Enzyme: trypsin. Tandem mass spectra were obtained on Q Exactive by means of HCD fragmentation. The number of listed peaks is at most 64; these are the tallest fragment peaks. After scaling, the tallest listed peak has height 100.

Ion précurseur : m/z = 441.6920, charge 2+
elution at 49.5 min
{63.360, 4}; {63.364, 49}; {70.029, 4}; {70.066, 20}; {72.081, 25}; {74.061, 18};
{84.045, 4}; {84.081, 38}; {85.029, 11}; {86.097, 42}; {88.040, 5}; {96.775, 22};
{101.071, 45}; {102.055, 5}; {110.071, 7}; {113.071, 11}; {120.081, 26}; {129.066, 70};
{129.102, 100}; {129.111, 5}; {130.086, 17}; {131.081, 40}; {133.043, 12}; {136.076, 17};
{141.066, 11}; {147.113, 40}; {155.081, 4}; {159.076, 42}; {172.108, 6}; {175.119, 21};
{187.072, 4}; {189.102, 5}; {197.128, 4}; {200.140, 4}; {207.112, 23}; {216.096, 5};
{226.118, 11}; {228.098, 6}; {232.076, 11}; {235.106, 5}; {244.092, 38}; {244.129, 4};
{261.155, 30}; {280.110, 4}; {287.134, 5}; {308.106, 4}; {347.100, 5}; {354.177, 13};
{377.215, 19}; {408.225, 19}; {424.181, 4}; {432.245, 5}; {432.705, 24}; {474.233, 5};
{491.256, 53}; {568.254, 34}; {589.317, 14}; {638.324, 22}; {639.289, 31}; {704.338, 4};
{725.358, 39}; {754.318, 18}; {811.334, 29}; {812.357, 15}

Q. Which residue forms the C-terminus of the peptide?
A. K = lysine.

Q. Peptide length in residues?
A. Residues: 8.

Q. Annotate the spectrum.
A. [(147.11, "y1 +K"), (261.16, "y2 +N"), (408.23, "y3 +F"), (568.25, "y4 +C[Carbamidomethyl]"), (639.29, "y5 +A"), (754.32, "y6 +D"), (811.33, "y7 +G"), (129.07, "b2 +AG"), (244.09, "b3 +D"), (129.10, "y1-H2O"), (130.09, "y1-NH3"), (244.13, "y2-NH3"), (101.07, "a2"), (216.10, "a3"), (347.10, "DAC[Carbamidomethyl] internal"), (84.08, "imm. K-NH3"), (88.04, "imm. D"), (120.08, "imm. F"), (133.04, "imm. C(cam)")]

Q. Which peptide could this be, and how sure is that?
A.
#1 AGDAC[Carbamidomethyl]FNK: 99%

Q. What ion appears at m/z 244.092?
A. m/z 244.092 represents b3, namely the first 3 residues (AGD), charge 1+.

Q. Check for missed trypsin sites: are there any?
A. None were missed.

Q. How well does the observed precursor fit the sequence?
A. Theory gives m/z 441.6924; the error is then -0.8 ppm.

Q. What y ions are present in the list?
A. y1, y2, y3, y4, y5, y6 and y7.